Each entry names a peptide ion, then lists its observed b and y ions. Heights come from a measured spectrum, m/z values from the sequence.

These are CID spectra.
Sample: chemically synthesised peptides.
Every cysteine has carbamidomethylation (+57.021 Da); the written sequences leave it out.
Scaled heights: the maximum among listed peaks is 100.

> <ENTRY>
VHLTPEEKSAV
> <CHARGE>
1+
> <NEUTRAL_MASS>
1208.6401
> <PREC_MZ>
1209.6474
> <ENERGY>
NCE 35
MZ  Int.  annotation
404.250  4  y4
451.266  26  b4
533.293  15  y5
662.336  5  y6
677.362  7  b6
759.388  75  y7
806.404  63  b7
860.436  40  y8
934.499  84  b8
973.520  31  y9
1021.531  22  b9
1092.568  100  b10
1110.579  39  y10

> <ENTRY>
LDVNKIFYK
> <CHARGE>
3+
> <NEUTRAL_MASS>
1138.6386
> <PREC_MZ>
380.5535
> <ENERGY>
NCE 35
MZ  Int.  annotation
229.118  16  b2
285.666  4  b5^2
310.176  2  y2
328.187  8  b3
342.208  2  b6^2
406.737  10  y6^2
456.271  100  y7^2
457.245  17  y3
513.785  62  y8^2
570.329  5  y4
698.424  1  y5

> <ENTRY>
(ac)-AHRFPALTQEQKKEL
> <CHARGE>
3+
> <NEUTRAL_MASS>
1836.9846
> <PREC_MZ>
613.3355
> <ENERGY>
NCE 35
MZ  Int.  annotation
195.123  2  y3^2
251.114  4  b2
261.145  4  y2
277.645  8  b4^2
323.200  2  y5^2
326.172  10  b5^2
361.690  63  b6^2
387.721  4  y6^2
389.239  16  y3
407.215  14  b3
418.232  37  b7^2
451.751  6  y7^2
468.756  22  b8^2
502.275  29  y8^2
517.334  18  y4
532.785  24  b9^2
554.283  33  b4
558.817  27  y9^2
594.335  2  y10^2
597.307  37  b10^2
642.862  8  y11^2
645.393  8  y5
651.336  2  b5
661.336  18  b11^2
716.396  20  y12^2
722.373  45  b6
725.383  27  b12^2
774.436  18  y6
789.431  100  b13^2
794.446  10  y13^2
835.457  49  b7
853.952  14  b14^2
862.976  29  y14^2
902.494  10  y7
936.505  10  b8
1003.542  18  y8
1064.564  6  b9
1116.626  2  y9
1193.606  4  b10
1321.665  2  b11